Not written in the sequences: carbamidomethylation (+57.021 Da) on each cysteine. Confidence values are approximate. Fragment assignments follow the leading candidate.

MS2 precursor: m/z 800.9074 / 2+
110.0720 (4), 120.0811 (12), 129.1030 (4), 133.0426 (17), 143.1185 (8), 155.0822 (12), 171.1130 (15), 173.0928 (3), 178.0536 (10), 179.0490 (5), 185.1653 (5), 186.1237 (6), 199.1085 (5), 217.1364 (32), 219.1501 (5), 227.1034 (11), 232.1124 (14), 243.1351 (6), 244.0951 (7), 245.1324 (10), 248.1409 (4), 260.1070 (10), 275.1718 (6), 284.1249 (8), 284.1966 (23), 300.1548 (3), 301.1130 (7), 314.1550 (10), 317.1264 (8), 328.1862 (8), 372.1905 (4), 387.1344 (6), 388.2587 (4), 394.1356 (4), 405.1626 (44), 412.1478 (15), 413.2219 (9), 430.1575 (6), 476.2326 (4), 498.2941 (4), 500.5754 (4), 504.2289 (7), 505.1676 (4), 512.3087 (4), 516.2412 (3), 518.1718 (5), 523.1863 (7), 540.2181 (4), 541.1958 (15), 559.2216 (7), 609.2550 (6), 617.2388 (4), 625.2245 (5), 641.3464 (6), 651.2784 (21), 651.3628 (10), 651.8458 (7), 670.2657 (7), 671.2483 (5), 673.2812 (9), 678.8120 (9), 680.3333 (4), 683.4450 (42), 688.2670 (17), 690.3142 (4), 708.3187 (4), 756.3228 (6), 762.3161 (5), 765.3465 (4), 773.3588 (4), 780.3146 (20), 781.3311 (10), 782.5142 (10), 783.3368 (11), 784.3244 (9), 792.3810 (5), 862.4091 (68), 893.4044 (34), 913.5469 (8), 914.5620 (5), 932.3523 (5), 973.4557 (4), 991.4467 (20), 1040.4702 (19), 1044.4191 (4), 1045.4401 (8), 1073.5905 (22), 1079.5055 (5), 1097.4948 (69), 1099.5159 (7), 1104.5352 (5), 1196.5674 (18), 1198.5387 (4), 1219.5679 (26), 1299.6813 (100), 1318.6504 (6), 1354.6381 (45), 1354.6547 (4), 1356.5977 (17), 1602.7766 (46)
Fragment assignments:
1299.6813	y12
683.4450	y7
1073.5905	y10
688.2670	b6
133.0426	imm. C(cam)
155.0822	b2-H2O
782.5142	y8
284.1249	b3-H2O
913.5469	y9
641.3464	y12-H2O++
275.1718	y3
792.3810	p-NH3++
129.1030	y1-H2O
388.2587	y4
173.0928	b2
Ranking:
#1 ATEPECMVPVVLGAK: very high, 99%
Theoretical neutral mass: 1599.8001 Da
Explained intensity: 22%
Backbone bonds with an ion: 8 of 14
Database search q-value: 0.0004
Protein: Regulator of nonsense transcripts 1 (UPF1, Q92900)
Residues the ladder does not order: A1-T2, P4-E5, P9-V11, G13-K15

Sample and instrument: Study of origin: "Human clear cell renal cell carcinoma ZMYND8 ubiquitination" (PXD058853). The sample analysed here came from Homo sapiens. Recorded for this sample: strain: HEK293T; material: cell lysate immunoprecipitate; genotype: overexpression of tagged ZMYND8, ubiquitin and SPOP. For digestion, trypsin was used. The measurements were made on LTQ Orbitrap Elite. Processing: isotope clusters collapsed and converted to charge 1; other peaks left as measured.